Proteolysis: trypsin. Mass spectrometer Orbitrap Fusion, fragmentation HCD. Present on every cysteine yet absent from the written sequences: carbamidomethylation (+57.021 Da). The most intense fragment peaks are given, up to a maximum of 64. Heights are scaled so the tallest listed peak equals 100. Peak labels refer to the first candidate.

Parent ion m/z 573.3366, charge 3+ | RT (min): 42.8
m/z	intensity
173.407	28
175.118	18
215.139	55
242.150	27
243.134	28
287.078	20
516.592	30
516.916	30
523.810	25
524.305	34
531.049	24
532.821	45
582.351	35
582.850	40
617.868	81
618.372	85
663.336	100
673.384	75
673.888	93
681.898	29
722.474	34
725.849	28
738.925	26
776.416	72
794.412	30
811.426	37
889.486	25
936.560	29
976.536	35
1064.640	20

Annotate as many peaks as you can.
175.12 → y_1 +R
722.47 → y_6
936.56 → y_8 +DV
1064.64 → y_9 +Q
532.82 → y_9^2
582.35 → y_10^2 +V
617.87 → y_11^2 +A
681.90 → y_12^2 +Q
243.13 → b_2 +EL
523.81 → y_9-H2O^2
524.31 → y_9-NH3^2
673.38 → y_12-NH3^2
215.14 → a_2
242.15 → LQ internal
582.85 → y_10^2 iso1
618.37 → y_11^2 iso1
673.89 → y_12-NH3^2 iso1

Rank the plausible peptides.
1. ELLQAVQDVHAIIIR [99%]